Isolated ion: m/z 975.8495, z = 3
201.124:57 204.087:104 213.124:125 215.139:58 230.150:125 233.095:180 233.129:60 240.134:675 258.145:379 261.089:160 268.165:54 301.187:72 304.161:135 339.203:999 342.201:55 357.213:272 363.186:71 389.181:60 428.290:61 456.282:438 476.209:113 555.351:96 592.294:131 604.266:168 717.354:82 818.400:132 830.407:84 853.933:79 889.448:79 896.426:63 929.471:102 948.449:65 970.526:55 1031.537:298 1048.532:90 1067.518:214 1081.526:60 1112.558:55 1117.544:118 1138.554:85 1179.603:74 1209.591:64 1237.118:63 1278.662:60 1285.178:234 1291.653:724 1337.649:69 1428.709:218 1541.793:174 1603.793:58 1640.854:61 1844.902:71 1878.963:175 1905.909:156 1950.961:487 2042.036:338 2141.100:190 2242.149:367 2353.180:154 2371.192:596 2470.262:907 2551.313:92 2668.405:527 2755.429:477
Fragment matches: 363.186 y3 +SEK, 592.294 y5 +TQ, 1031.537 y9, 1291.653 y11 +PY, 1428.709 y12 +H, 1541.793 y13 +L, 1640.854 y14 +V, 1878.963 y16 +TH, 2042.036 y17 +Y, 2141.100 y18 +V, 2242.149 y19 +T, 2371.192 y20 +E, 2470.262 y21 +V, 1285.178 y22(2+) +V, 2668.405 y23 +V, 2755.429 y24 +S, 258.145 b2 +(cam)-IS, 357.213 b3 +V, 456.282 b4 +V, 555.351 b5 +V, 2353.180 y20-H2O, 2551.313 y22-H2O, 240.134 b2-H2O, 339.203 b3-H2O, 230.150 a2, 428.290 a4, 201.124 internal TV, 215.139 internal IT
First choice: (cam)-ISVVVETVYTHVLHPYPTQITQSEK
Confidence: leaning

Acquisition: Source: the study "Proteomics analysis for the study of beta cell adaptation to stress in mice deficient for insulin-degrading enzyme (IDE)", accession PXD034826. Species sampled: Mus musculus. Sample conditions: strain: NOD; material: pancreatic islets. Protease for the digest: trypsin. Spectra from timsTOF. The peak lists were processed by MaxQuant, which moves fragments of known charge to their 1+ m/z.